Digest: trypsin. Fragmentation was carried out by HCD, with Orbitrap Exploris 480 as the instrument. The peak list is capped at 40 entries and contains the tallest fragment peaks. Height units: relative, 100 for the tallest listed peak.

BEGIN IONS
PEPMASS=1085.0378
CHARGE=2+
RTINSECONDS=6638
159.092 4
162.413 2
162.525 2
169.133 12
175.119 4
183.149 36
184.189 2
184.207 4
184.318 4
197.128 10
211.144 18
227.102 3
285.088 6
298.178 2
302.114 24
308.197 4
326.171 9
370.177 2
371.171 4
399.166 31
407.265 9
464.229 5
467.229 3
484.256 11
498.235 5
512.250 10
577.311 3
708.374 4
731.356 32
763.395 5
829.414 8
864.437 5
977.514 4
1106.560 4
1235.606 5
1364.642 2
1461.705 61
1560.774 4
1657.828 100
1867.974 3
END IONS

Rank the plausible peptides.
- WDPIPVPEEELTWITGMR	very high

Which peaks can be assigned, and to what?
imm W (159.092), int(PV-28) (169.133), y1 (175.119), int(PI-28) (183.149), int(PV) (197.128), int(PI) (211.144), int(PE) (227.102), b2 (302.114), int(PIP) (308.197), int(DPI) (326.171), a3 (371.171), b3 (399.166), int(PIPV) (407.265), y4 (464.229), a4 (484.256), b4 (512.250), y5 (577.311), b6 (708.374), y12^2 (731.356), y6 (763.395), y14^2 (829.414), y7 (864.437), y8 (977.514), y9 (1106.560), y10 (1235.606), y11 (1364.642), y12 (1461.705), y13 (1560.774), y14 (1657.828), y16 (1867.974)

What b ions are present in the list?
b2, b3, b4 and b6.